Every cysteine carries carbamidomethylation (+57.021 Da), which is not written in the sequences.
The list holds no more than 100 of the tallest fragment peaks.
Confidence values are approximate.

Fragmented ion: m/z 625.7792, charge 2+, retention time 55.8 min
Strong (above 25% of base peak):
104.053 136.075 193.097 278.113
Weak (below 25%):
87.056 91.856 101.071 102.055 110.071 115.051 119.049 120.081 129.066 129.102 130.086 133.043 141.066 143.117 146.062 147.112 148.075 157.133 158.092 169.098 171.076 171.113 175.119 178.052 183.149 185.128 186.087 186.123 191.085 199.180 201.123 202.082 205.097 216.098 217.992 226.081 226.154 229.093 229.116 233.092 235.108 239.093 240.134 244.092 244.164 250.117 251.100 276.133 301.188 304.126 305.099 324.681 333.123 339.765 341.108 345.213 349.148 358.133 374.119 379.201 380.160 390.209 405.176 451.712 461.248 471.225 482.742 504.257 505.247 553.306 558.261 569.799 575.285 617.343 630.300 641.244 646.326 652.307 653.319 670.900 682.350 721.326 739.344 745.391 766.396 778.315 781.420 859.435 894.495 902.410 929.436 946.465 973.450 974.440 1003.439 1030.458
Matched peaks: 87.056 is immonium N | 101.071 is immonium Q | 104.053 is immonium M | 146.062 is a1 | 158.092 is y1-NH3 | 175.119 is y1 | 305.099 is b2 | 374.119 is b3-H2O | 390.209 is y3 | 461.248 is y4 | 558.261 is y5-NH3 | 575.285 is y5 | 646.326 is y6 | 745.391 is y7 | 859.435 is y8 | 929.436 is y9-NH3 | 946.465 is y9
Shortlist:
  [Acetyl]-MMSNVANASQR (90%)
Modified residues: acetylation on the N-terminus
Monoisotopic mass: 1249.5543 Da
Matched intensity: 18%
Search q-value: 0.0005
Protein match: Negative growth regulatory protein NGR1 (NGR1, P32831)
Organism: Saccharomyces cerevisiae

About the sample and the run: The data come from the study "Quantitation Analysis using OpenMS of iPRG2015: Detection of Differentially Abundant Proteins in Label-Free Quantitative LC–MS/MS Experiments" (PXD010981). The material is from Saccharomyces cerevisiae. Recorded for this sample: strain: S288c (ATCC 204508); material: tryptic digest of whole cells with spiked-in protein digests; spike-in mixture: sample 1. Proteins were cut into peptides with trypsin. Note that the data were acquired on Q Exactive with HCD fragmentation.